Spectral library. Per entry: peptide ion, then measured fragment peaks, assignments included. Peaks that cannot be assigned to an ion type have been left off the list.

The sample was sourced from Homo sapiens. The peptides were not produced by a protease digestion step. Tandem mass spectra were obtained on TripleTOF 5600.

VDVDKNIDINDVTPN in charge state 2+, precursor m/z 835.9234
133.057:0.06 y(1)
215.103:0.05 b(2)
230.078:0.05 internal-ND
230.111:1.00 y(2)
244.129:0.04 internal-DK
331.160:0.11 y(3)
343.163:0.03 internal-NID
557.294:0.04 b(5)
621.302:0.07 b(11)++
653.327:0.04 b(6)-H2O
671.330:0.05 b(6)
721.373:0.05 b(13)++
756.427:0.04 a(7)
784.411:0.12 b(7)
899.445:0.05 b(8)
1012.530:0.06 b(9)
1126.590:0.04 b(10)
1223.603:0.04 b(11)-H2O
1241.612:0.07 b(11)
1340.649:0.04 y(12)-NH3
1340.675:0.06 b(12)
1423.714:0.07 b(13)-H2O
1441.709:0.16 b(13)
ID confidence: confident

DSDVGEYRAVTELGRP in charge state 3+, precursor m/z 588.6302
136.074:0.03 immonium Y
175.070:0.06 a(2)
185.052:0.11 b(2)-H2O
203.062:0.08 b(2)
255.138:0.01 y(2)-NH3
300.081:0.18 b(3)-H2O
318.092:0.23 b(3)
329.198:0.04 y(3)
389.170:0.06 a(4)
417.162:0.05 b(4)
442.276:0.08 y(4)
506.233:0.03 internal-GEYR
546.756:0.02 b(10)++
571.314:0.04 y(5)
581.332:0.10 y(10)++
645.869:0.02 y(11)++
665.356:0.02 y(12)-H2O++
672.371:0.12 y(6)
723.896:0.17 y(13)++
771.431:0.02 y(7)
781.418:0.20 y(14)++
781.907:0.05 y(14)++ iso1
842.482:0.04 y(8)
993.438:0.02 b(9)
1064.515:0.02 a(10)
1092.524:0.02 b(10)
1161.630:0.11 y(10)
1290.697:0.06 y(11)
1329.669:0.02 y(12)-H2O
1347.725:1.00 y(12)
1446.747:0.12 y(13)
1648.862:0.03 y(15)
ID confidence: confident

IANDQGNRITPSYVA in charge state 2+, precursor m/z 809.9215
136.077:0.30 immonium Y
348.157:0.28 internal-PSY
536.267:0.25 y(5)
715.858:0.27 b(13)++
869.416:0.47 b(8)
954.503:0.50 a(9)
982.502:0.30 b(9)
1055.547:0.37 a(10)
1065.529:0.28 b(10)-H2O
1077.562:0.31 y(10)
1083.561:1.00 b(10)
1267.632:0.24 b(12)
1402.715:0.25 a(13)
1412.677:0.43 b(13)-H2O
1430.711:0.26 b(13)
1434.693:0.26 y(13)
1529.751:0.44 b(14)
ID confidence: confident